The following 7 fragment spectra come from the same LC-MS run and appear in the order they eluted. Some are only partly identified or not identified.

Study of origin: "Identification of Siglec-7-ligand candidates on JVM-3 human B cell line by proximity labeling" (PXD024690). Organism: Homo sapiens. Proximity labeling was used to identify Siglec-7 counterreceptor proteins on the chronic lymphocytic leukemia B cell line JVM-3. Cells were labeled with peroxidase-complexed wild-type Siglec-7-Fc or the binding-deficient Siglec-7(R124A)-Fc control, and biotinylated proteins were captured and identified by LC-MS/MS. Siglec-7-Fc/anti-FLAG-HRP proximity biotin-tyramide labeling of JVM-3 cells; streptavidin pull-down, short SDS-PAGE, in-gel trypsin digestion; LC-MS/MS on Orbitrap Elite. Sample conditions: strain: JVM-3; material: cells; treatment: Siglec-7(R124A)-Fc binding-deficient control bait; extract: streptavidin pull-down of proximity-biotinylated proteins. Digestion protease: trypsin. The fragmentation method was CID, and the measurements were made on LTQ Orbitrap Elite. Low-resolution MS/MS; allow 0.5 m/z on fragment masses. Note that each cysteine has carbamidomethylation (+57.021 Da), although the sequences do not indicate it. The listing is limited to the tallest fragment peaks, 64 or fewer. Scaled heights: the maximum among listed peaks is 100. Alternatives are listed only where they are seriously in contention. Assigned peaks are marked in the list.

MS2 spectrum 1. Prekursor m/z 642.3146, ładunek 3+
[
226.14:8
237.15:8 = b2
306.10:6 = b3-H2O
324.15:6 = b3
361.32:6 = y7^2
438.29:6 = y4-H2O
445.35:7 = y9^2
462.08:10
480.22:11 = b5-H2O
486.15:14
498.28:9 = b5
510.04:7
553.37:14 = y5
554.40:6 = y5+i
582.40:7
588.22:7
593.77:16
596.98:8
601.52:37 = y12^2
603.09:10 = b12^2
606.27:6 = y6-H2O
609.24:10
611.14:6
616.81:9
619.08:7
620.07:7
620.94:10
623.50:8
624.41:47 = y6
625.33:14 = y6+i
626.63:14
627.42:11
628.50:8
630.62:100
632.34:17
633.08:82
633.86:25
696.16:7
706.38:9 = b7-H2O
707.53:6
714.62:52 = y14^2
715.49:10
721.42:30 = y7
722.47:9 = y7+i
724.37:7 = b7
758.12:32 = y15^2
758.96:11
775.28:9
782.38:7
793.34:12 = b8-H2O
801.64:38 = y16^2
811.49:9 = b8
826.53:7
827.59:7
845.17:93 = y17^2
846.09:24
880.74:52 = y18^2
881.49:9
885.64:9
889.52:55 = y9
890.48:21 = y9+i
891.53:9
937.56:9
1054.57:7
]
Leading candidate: (fo)-HASSSPESPKPAPAPGSHR - 75%

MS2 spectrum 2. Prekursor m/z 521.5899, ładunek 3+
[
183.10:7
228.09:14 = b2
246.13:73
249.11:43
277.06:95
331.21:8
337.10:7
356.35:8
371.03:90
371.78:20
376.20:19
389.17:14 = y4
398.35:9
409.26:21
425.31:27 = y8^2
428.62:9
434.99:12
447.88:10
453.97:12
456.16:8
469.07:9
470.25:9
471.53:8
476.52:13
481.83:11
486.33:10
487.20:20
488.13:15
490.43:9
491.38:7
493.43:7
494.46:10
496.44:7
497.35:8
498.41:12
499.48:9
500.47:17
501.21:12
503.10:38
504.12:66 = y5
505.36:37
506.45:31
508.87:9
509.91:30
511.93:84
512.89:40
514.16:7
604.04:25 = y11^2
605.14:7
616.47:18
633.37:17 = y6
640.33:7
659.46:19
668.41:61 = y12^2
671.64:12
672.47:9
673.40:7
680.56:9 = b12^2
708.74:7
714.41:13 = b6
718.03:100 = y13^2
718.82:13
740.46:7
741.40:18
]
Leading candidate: KVELS(fo)ESEEDKGGK - 80%

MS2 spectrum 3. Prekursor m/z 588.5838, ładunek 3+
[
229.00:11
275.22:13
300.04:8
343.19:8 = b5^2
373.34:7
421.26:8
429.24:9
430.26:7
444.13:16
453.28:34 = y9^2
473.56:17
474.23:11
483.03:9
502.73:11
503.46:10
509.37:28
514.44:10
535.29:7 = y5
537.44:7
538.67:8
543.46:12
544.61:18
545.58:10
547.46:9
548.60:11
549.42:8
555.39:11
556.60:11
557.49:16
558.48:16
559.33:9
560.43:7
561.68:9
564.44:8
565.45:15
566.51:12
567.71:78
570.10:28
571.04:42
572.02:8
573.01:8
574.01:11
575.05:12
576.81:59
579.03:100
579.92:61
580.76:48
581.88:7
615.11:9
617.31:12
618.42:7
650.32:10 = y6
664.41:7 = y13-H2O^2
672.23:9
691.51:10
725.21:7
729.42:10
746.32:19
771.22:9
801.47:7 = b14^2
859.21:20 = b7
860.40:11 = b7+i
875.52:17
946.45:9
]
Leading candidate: (fo)-KFDHESSPGTDEDKSG - 30%

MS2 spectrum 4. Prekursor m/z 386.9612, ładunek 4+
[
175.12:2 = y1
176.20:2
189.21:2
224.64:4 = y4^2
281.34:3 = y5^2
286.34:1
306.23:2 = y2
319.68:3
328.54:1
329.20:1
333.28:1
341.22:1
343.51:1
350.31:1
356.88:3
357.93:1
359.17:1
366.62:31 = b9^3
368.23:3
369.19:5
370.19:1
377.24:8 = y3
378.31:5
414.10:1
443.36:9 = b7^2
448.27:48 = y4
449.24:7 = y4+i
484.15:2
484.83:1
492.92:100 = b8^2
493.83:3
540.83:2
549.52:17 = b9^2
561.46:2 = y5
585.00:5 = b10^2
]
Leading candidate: KREELS(fo)NVLAAMR - 45%; or (fo)-KREELSNVLAAMR - 35%

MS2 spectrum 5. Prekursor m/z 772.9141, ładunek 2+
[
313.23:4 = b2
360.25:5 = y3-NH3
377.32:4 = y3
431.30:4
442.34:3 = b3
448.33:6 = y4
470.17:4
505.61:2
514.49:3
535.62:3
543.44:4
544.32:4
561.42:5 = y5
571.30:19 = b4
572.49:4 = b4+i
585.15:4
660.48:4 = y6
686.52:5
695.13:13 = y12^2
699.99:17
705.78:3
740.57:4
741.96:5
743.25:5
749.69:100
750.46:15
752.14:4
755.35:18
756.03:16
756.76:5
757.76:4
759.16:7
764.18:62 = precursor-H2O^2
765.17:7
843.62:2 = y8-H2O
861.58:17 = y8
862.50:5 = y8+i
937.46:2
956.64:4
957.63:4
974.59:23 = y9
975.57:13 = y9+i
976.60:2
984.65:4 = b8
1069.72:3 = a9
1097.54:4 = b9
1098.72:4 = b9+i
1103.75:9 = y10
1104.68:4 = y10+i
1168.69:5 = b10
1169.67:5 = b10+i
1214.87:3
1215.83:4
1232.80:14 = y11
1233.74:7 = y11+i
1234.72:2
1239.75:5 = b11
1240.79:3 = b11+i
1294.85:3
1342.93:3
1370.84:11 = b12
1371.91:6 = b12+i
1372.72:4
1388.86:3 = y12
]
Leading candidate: (fo)-KREELSNVLAAMR - 90%

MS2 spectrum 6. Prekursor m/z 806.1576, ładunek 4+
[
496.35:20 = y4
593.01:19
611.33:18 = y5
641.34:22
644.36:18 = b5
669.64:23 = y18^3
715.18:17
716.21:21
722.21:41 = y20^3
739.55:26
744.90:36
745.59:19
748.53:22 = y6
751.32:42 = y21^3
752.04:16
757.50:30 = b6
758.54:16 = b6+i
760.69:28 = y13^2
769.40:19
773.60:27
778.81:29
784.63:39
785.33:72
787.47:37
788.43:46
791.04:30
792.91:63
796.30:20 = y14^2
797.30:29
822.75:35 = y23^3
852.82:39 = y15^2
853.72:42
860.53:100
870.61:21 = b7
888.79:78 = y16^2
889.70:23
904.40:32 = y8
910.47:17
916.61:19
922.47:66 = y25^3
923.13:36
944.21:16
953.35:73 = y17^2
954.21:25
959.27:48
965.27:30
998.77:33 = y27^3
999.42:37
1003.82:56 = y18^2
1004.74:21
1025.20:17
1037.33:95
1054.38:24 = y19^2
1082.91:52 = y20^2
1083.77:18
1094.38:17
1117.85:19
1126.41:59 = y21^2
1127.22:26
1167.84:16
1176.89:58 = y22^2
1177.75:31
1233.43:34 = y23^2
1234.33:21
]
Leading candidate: IN(deam)TQWLLTSGTTEANAWKSTLVGHDTFTK - 40%; or INTQWLLTSGTTEAN(deam)AWKSTLVGHDTFTK - 25%; or INTQ(deam)WLLTSGTTEANAWKSTLVGHDTFTK - 15%

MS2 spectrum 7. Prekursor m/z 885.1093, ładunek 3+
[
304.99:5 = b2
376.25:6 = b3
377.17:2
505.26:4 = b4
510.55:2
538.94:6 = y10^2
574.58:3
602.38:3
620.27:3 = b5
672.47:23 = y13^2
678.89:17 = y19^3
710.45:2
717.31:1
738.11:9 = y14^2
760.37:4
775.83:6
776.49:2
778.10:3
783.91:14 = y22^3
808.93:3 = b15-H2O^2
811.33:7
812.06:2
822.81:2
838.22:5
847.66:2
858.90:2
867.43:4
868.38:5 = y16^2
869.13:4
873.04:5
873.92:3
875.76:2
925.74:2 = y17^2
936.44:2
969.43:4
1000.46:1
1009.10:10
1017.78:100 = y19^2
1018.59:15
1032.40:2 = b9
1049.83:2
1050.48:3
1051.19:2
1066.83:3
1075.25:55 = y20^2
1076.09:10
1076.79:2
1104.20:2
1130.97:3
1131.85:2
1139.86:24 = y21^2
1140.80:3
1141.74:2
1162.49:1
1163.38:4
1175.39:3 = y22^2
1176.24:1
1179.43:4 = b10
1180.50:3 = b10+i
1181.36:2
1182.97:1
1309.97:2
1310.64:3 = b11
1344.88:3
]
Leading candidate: (fo)-IYAEDPSNNFMPVAGPLVHLSTPR - 85%